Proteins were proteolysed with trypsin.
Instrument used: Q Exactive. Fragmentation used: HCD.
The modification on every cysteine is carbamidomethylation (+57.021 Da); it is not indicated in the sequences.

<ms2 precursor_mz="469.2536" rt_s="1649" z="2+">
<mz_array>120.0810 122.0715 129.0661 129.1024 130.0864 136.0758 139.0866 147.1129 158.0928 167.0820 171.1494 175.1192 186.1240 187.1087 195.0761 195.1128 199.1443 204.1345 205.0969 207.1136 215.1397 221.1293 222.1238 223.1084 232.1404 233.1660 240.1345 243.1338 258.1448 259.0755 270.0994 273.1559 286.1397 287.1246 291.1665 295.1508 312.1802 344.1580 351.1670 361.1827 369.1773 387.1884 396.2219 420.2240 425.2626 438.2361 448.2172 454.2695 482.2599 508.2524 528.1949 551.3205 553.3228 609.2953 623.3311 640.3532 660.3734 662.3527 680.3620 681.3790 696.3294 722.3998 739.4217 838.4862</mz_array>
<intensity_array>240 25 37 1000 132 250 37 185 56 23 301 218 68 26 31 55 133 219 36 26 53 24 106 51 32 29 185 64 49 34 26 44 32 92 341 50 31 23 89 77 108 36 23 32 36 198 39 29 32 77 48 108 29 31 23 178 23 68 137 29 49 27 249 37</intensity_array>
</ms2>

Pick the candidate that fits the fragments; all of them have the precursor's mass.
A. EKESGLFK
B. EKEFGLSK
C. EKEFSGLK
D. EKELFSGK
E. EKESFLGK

(D)
Compare the matched b and y ions: 5 for A, 5 for B, 5 for C, 8 for D and 6 for E.

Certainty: very strong
Fragment matches:
mz,ion
120.0810,imm(F)
129.1024,y(1)-H2O
130.0864,y(1)-NH3
147.1129,y(1)
186.1240,y(2)-H2O
187.1087,y(2)-NH3
204.1345,y(2)
240.1345,b(2)-H2O
258.1448,b(2)
273.1559,y(3)-H2O
291.1665,y(3)
369.1773,b(3)-H2O
387.1884,b(3)
396.2219,y(7)-NH3^2
420.2240,y(4)-H2O
438.2361,y(4)
482.2599,b(4)-H2O
551.3205,y(5)
662.3527,y(6)-H2O
680.3620,y(6)
Likely interfering peptide: VVVSQIHR/2 at m/z 469.28, with y(1) 175.1192, b(2) 199.1443, y(2) 312.1802, y(3) 425.2626, y(4) 553.3228, y(5) 640.3532, y(6) 739.4217, y(7) 838.4862